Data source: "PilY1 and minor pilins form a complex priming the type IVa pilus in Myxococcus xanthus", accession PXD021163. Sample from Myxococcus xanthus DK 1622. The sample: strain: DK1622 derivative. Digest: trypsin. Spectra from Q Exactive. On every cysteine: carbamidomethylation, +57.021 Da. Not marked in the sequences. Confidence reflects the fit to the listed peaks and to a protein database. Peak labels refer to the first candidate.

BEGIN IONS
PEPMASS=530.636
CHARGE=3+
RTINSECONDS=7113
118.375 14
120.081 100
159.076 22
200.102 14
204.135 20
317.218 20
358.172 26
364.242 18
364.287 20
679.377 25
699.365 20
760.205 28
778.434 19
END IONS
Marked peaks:
  120.081 imm F
  159.076 b2
  200.102 internal-AQ
  204.135 y2
  317.218 y3
  358.172 b4
  679.377 y6
  699.365 b7
Candidate: SAAQILDIVFTNIGK (99%)
Modified residues: none
Chemical formula: C72H120N18O22
Calculated mass: 1588.8825 Da
Explained intensity: 71%
Backbone bonds with an ion: 6 of 14
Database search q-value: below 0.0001
Organism: Myxococcus xanthus
Neutral mass: 1588.886 Da
Order not fixed by the main ion series: S1-A2, A3-Q4, I5-D7, I8-V9, F10-N12, G14-K15